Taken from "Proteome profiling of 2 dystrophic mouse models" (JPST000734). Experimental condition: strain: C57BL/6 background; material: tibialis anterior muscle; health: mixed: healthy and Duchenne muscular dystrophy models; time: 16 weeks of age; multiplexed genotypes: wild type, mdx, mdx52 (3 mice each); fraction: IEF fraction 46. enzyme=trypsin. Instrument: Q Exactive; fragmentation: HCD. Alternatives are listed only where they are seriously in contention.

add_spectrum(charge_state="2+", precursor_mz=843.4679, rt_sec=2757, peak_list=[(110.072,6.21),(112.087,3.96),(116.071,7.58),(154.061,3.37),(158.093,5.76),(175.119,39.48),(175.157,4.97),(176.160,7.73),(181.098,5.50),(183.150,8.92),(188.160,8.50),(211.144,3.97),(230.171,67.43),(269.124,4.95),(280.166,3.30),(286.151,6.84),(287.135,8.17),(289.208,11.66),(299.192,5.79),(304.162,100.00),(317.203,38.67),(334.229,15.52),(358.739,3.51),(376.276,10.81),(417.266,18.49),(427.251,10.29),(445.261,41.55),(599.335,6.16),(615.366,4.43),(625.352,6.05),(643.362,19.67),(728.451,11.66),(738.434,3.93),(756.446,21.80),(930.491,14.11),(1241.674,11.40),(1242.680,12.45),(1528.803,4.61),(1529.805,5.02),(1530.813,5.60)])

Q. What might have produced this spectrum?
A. (tmt)-SQPTLPISTIDER
ID confidence: confident, 99%
Alternatives: -

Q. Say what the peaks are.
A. 112.087 (R-NH3 immonium), 158.093 (y1-NH3), 175.119 (y1), 183.150 (internal-LP-CO), 211.144 (internal-LP), 230.171 (intact tag), 286.151 (y2-H2O), 287.135 (y2-NH3), 289.208 (a1), 304.162 (y2), 317.203 (b1), 417.266 (a2), 427.251 (b2-H2O), 445.261 (b2), 615.366 (a4), 625.352 (b4-H2O), 643.362 (b4), 728.451 (a5), 738.434 (b5-H2O), 756.446 (b5), 930.491 (y8), 1241.674 (y11), 1242.680 (y11 M+1)